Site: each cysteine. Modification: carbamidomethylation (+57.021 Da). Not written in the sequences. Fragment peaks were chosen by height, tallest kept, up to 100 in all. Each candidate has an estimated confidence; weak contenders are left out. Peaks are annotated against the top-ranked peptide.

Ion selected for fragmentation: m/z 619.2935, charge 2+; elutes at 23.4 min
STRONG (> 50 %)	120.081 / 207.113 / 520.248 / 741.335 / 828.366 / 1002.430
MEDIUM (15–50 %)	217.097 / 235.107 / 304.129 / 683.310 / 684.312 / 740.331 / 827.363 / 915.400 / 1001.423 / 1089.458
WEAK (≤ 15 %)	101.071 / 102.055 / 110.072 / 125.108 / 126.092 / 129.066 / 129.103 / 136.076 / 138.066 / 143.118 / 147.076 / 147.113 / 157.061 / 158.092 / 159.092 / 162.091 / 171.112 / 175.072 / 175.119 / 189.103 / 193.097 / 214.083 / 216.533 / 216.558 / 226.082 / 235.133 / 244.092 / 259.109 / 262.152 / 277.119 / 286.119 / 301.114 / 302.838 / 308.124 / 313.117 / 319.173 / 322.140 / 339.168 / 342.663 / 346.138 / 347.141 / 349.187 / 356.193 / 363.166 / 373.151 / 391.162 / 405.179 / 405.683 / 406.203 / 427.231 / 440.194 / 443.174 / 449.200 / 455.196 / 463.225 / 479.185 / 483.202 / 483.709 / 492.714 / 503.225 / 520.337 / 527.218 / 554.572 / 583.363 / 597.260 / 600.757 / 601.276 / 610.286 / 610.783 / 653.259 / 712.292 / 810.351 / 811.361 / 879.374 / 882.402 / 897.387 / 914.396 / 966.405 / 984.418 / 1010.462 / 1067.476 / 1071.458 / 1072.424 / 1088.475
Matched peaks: 175.119: y1+ +R; 262.152: y2+ +S; 319.173: y3+ +G; 597.260: y5+ +YD; 712.292: y6+ +D; 811.361: y7+ +V; 882.402: y8+ +A; 1010.462: y9+ +Q; 1067.476: y10+ +G; 171.112: b1+ +(ac)-K; 356.193: b3+ +GQ; 427.231: b4+ +A; 158.092: y1-NH3+; 339.168: b3-NH3+; 143.118: a1+; 610.286: p-H2O++; 610.783: p-NH3++; 101.071: imm(Q); 136.076: imm(Y)
Best hit: (ac)-KGQAVDYDGSR [35%]
Measured neutral mass: 1236.572 Da

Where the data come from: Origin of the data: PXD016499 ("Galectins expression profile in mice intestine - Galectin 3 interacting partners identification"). Sampled organism(s): Mus musculus. Conditions of this sample: strain: C57BL/6; material: jejunum enterocytes. Proteins were cut into peptides with trypsin. Fragmented using HCD.